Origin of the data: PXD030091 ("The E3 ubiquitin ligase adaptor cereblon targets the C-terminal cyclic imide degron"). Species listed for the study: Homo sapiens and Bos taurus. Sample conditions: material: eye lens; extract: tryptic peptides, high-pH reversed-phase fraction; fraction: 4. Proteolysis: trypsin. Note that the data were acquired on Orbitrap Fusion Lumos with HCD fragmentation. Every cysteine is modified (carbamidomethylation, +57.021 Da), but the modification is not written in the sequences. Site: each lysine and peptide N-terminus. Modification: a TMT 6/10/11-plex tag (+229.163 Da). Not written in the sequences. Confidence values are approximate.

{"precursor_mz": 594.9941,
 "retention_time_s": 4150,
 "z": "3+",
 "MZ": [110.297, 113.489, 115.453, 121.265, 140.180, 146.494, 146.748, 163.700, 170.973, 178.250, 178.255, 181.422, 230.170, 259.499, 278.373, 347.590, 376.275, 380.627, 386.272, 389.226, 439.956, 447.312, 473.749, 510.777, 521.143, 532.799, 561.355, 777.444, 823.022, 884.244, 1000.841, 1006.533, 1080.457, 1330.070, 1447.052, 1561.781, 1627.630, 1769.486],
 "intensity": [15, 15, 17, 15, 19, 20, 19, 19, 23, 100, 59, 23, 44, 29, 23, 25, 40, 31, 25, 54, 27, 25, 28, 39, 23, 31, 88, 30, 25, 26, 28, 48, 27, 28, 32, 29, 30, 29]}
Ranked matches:
- RYLDWGAMNAK (almost certain)
Modifications: only the fixed ones | Monoisotopic mass: 1781.9653 Da | Cleavages seen: 6 of 10
Fragment ions:
y3+ 561.355
b4++ 389.226
y7+ 1006.533
intact tag 230.170
y1+ 376.275
b6++ 510.777
b4+ 777.444
b5-NH3++ 473.749
b1+ 386.272
y2+ 447.312